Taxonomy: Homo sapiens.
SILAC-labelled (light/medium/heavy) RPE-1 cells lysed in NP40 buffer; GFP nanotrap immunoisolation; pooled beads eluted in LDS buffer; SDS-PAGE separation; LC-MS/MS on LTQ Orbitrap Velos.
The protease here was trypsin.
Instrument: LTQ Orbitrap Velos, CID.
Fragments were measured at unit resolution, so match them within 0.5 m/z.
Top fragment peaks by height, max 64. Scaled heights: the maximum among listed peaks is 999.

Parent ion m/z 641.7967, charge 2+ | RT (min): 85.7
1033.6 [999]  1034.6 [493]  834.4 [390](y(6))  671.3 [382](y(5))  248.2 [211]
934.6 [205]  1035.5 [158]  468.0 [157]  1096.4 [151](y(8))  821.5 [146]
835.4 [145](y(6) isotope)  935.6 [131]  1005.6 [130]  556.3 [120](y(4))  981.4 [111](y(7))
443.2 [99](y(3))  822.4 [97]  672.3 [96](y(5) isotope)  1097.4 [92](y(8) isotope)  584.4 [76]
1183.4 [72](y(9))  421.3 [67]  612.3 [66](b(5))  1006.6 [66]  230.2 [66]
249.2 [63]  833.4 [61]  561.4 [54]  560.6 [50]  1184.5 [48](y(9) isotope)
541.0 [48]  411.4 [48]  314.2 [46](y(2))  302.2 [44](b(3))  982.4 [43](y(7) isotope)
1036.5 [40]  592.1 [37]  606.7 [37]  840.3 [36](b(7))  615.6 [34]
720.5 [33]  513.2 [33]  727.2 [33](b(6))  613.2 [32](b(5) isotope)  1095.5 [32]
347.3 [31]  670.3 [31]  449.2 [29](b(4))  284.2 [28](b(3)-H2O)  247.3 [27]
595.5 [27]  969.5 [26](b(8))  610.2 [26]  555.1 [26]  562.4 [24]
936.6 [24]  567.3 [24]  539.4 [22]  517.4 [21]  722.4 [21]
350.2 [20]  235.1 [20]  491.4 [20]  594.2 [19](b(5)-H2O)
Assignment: VSDFYDIEER(+10) [very high, 99%]
Modified residues: a heavy SILAC label on R10 | Theoretical neutral mass: 1281.5753 Da | Mass error: +2.8 ppm | Bond coverage: 8 of 9 | Protein's organism: Homo sapiens | Stretches of unproven order: E9-R10